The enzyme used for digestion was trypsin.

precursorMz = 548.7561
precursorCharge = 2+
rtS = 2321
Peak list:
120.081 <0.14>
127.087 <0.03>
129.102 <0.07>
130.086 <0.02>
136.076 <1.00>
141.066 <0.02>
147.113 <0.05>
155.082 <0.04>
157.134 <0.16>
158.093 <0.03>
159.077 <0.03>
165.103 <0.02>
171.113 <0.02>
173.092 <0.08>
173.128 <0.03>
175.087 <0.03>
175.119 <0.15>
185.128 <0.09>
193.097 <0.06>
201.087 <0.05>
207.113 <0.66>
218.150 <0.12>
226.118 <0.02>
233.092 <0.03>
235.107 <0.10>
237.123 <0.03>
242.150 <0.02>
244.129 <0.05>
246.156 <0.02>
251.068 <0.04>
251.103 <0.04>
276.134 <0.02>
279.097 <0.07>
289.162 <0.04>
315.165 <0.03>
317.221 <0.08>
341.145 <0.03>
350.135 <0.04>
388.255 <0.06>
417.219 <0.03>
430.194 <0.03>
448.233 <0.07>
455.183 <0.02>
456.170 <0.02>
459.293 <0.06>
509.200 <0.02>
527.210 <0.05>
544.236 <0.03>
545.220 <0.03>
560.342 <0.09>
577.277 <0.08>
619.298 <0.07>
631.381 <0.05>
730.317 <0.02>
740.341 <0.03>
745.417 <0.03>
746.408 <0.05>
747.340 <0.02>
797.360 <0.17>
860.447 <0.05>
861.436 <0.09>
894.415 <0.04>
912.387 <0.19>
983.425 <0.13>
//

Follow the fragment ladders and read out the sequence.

Precursor record: m/z 548.7561 | charge 2+ | neutral mass 1095.498 Da.

y ions read from the C-terminal end; the starting point is water plus a proton (19.018):
y1 175.119: +156.101 = R
y2 246.156: +71.037 = A
y4 448.233: +202.077 = a gap, perhaps A + M, or C + V, or D + S, or T + T
y5 577.277: +129.044 = E
y6 740.341: +163.064 = Y
y7 797.360: +57.019 = G
y8 912.387: +115.027 = D
y9 983.425: +71.038 = A
Last y ion to whole peptide (MH+): 113.08 = L/I

Sequence with mass gaps: LADGYE<202.077>AR. I and L are not distinguished.

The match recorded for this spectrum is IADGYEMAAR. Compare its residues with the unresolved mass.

202.077: MA, 202.078 by calculation
The peptide's calculated mass is 1095.502 Da.

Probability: 99%
Peak identities:
136.076,imm. Y
157.134,a2
158.093,y1-NH3
175.119,y1
185.128,b2
246.156,y2
350.135,internal-GYE
448.233,y4
577.277,y5
740.341,y6
797.360,y7
912.387,y8
983.425,y9